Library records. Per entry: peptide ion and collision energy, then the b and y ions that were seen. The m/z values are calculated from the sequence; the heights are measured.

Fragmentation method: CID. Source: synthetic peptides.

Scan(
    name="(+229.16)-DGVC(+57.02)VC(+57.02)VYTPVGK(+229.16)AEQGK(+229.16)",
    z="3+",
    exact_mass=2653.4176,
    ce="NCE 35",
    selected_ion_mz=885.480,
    masses=[345.197, 345.703, 376.276, 402.219, 433.297, 501.287, 559.850, 561.356, 588.361, 637.895, 661.318, 686.422, 690.398, 736.945, 760.386, 761.435, 818.477, 868.011, 920.417, 947.502, 948.027, 983.021, 997.561, 1019.485, 1047.542, 1077.576, 1111.571, 1118.693, 1127.110, 1140.082, 1155.621, 1175.715, 1182.548, 1274.783, 1283.596, 1371.836, 1472.884, 1479.717, 1536.739, 1635.947, 1735.015, 1895.046],
    heights=[210, 30, 400, 100, 220, 250, 140, 290, 320, 60, 430, 810, 250, 290, 330, 390, 590, 1000, 350, 360, 660, 330, 210, 420, 500, 540, 410, 100, 270, 110, 720, 160, 200, 30, 200, 300, 80, 70, 10, 30, 20, 10],
    ion=["b1", "y4^2", "y1", "b2", "y2", "b3", "y6^2", "y3", "y7^2", "y8^2", "b4", "y9^2", "y4", "y10^2", "b5", "y5", "y11^2", "y12^2", "b6", "b13^2", "y13^2", "b14^2", "y14^2", "b7", "b15^2", "y15^2", "b16^2", "y6", "y16^2", "b17^2", "y17^2", "y7", "b8", "y8", "b9", "y9", "y10", "b11", "b12", "y11", "y12", "y13"]
)

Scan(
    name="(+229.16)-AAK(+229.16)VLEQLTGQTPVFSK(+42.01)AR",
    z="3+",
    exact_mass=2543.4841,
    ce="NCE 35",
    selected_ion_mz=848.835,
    masses=[301.207, 365.255, 372.244, 375.219, 414.789, 416.262, 423.745, 471.331, 474.269, 503.294, 535.852, 538.298, 566.809, 599.882, 617.333, 650.362, 656.424, 673.875, 706.948, 729.502, 735.458, 737.904, 749.430, 799.488, 802.426, 828.571, 898.538, 908.502, 941.655, 947.531, 948.072, 1021.606, 1065.122, 1070.697, 1075.589, 1122.649, 1132.611, 1150.175, 1185.693, 1198.756, 1233.659, 1311.840, 1346.743, 1412.888, 1474.801, 1597.968, 1603.844, 1699.015],
    heights=[20, 60, 20, 10, 180, 90, 20, 150, 60, 140, 600, 20, 20, 1000, 70, 140, 900, 50, 840, 70, 320, 90, 150, 880, 80, 670, 40, 40, 70, 410, 210, 110, 110, 90, 220, 90, 430, 40, 240, 90, 340, 120, 40, 30, 90, 20, 20, 30],
    ion=["b1", "b3^2", "b2", "y6^2", "b4^2", "y3", "y7^2", "b5^2", "y8^2", "y4", "b6^2", "y9^2", "y10^2", "b7^2", "y11^2", "y5", "b8^2", "y12^2", "b9^2", "b3", "b10^2", "y13^2", "y6", "b11^2", "y14^2", "b4", "b13^2", "y16^2", "b5", "y8", "b14^2", "b15^2", "b16^2", "b6", "y9", "y18^2", "y10", "b17^2", "b18^2", "b7", "y11", "b8", "y12", "b9", "y13", "b11", "y14", "b12"]
)

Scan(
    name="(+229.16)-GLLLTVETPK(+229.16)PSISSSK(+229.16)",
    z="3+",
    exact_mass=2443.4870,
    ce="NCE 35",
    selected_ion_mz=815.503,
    masses=[376.276, 400.276, 463.308, 513.360, 550.340, 626.444, 637.372, 694.929, 727.492, 745.453, 750.456, 755.984, 804.510, 826.560, 859.509, 904.568, 910.032, 934.541, 955.603, 966.575, 991.601, 1023.117, 1035.117, 1056.650, 1079.659],
    heights=[222, 222, 111, 333, 111, 333, 222, 778, 222, 889, 111, 1000, 222, 111, 222, 111, 556, 667, 556, 444, 222, 333, 333, 222, 111],
    ion=["y1", "b2", "y2", "b3", "y3", "b4", "y4", "y9^2", "b5", "y10^2", "y5", "b10^2", "b11^2", "b6", "y12^2", "b13^2", "y13^2", "y7", "b7", "y14^2", "b15^2", "y15^2", "b16^2", "b8", "y16^2"]
)

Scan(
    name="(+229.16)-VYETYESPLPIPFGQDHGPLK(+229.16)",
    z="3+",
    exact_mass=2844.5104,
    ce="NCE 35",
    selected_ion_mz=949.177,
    masses=[329.239, 376.276, 390.750, 448.264, 489.360, 492.302, 540.804, 586.413, 614.338, 621.345, 643.434, 662.864, 719.406, 722.392, 767.933, 780.493, 824.475, 873.001, 885.456, 895.520, 916.517, 1014.498, 1023.578, 1062.570, 1080.600, 1101.530, 1130.560, 1177.615, 1198.583, 1227.668, 1235.628, 1311.667, 1324.721, 1437.805, 1521.804, 1534.858, 1744.995, 1765.925],
    heights=[30, 120, 60, 20, 20, 20, 70, 150, 20, 70, 300, 1000, 20, 100, 10, 160, 20, 140, 120, 100, 30, 190, 20, 30, 70, 260, 10, 20, 20, 40, 40, 330, 300, 20, 250, 70, 10, 10],
    ion=["b1", "y1", "y5^2", "y6^2", "y2", "b2", "y8^2", "y3", "y9^2", "b3", "y4", "y10^2", "y11^2", "b4", "y12^2", "y5", "y13^2", "y14^2", "b5", "y6", "y15^2", "b6", "y7", "y17^2", "y8", "b7", "b18^2", "y19^2", "b8", "y9", "b20^2", "b9", "y10", "y11", "b11", "y12", "y14", "b13"]
)

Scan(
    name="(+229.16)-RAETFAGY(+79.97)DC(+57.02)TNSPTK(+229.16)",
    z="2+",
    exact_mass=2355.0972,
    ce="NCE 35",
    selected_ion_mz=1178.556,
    masses=[376.276, 386.271, 457.308, 477.323, 574.376, 576.282, 586.351, 660.795, 661.408, 687.399, 697.797, 740.810, 761.826, 775.451, 791.334, 834.467, 835.360, 876.499, 885.884, 891.871, 905.504, 940.398, 950.405, 962.526, 985.924, 1036.529, 1151.556, 1205.555, 1320.582, 1394.586, 1451.608, 1522.645, 1669.713, 1695.704, 1770.761, 1782.736, 1899.803, 1970.840, 1980.836],
    heights=[90, 100, 50, 50, 570, 70, 130, 30, 180, 130, 10, 10, 100, 150, 40, 150, 220, 30, 20, 110, 170, 20, 60, 40, 210, 1000, 270, 60, 880, 60, 120, 110, 70, 150, 130, 20, 40, 80, 90],
    ion=["y1", "b1", "b2", "y2", "y3", "y8^2", "b3", "b9^2", "y4", "b4", "y9^2", "b10^2", "y11^2", "y5", "b11^2", "b5", "y12^2", "y6", "y13^2", "b13^2", "b6", "b14^2", "y14^2", "b7", "y15^2", "y7", "y8", "b8", "b9", "y9", "y10", "y11", "y12", "b12", "y13", "b13", "y14", "y15", "b15"]
)

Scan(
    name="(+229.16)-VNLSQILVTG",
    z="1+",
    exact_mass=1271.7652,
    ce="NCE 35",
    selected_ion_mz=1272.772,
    masses=[443.282, 556.366, 643.398, 771.456, 884.540, 997.624, 1096.693, 1197.740],
    heights=[20, 40, 50, 230, 470, 650, 1000, 440],
    ion=["b2", "b3", "b4", "b5", "b6", "b7", "b8", "b9"]
)

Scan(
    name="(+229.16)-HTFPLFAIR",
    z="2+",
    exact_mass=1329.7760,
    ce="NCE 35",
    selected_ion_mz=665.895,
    masses=[288.203, 356.703, 358.726, 359.240, 367.229, 413.245, 468.277, 486.779, 506.309, 522.297, 578.839, 615.345, 619.393, 716.445, 825.482, 863.514, 964.561, 972.550, 1043.588, 1156.672],
    heights=[61, 61, 61, 61, 303, 242, 182, 273, 61, 242, 91, 576, 61, 515, 151, 485, 1000, 151, 273, 333],
    ion=["y2", "b4^2", "y6^2", "y3", "b1", "b5^2", "b2", "b6^2", "y4", "b7^2", "b8^2", "b3", "y5", "y6", "b5", "y7", "y8", "b6", "b7", "b8"]
)

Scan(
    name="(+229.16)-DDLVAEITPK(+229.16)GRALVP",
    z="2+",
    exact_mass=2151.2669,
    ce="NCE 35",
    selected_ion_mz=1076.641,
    masses=[345.197, 460.224, 555.361, 573.308, 584.374, 612.383, 672.377, 705.438, 740.956, 743.414, 770.953, 790.490, 799.464, 847.032, 872.456, 877.514, 904.546, 913.033, 969.641, 985.540, 1019.109, 1066.693, 1086.588, 1167.741, 1183.641, 1280.825, 1409.868, 1480.905, 1540.899, 1579.973, 1693.057, 1808.084],
    heights=[70, 170, 10, 100, 20, 10, 140, 20, 40, 120, 30, 30, 30, 200, 270, 90, 290, 190, 640, 160, 1000, 130, 40, 180, 20, 130, 70, 140, 20, 50, 90, 50],
    ion=["b1", "b2", "y5", "b3", "y9^2", "y6", "b4", "y11^2", "y12^2", "b5", "b10^2", "y13^2", "b11^2", "y14^2", "b6", "b12^2", "y15^2", "b13^2", "y7", "b7", "b15^2", "y8", "b8", "y9", "b9", "y10", "y11", "y12", "b10", "y13", "y14", "y15"]
)

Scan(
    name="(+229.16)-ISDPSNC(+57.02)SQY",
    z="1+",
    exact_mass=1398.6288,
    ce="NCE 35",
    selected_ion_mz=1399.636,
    masses=[430.286, 545.313, 557.202, 642.366, 671.245, 729.398, 843.441, 855.330, 970.357, 1003.472, 1057.389, 1090.504, 1218.562],
    heights=[30, 1000, 10, 10, 20, 40, 130, 490, 40, 140, 50, 110, 450],
    ion=["b2", "b3", "y4", "b4", "y5", "b5", "b6", "y7", "y8", "b7", "y9", "b8", "b9"]
)

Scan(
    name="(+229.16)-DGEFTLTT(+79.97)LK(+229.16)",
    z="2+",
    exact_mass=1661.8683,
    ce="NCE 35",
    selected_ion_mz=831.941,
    masses=[345.197, 376.276, 402.219, 489.360, 531.261, 659.846, 670.374, 678.330, 771.422, 779.377, 884.506, 892.461, 985.553, 993.509, 1132.622, 1174.523, 1287.607, 1318.686],
    heights=[321, 453, 38, 1000, 208, 38, 57, 132, 132, 208, 57, 208, 94, 113, 76, 19, 57, 208],
    ion=["b1", "y1", "b2", "y2", "b3", "y9^2", "y3", "b4", "y4", "b5", "y5", "b6", "y6", "b7", "y7", "b8", "b9", "y9"]
)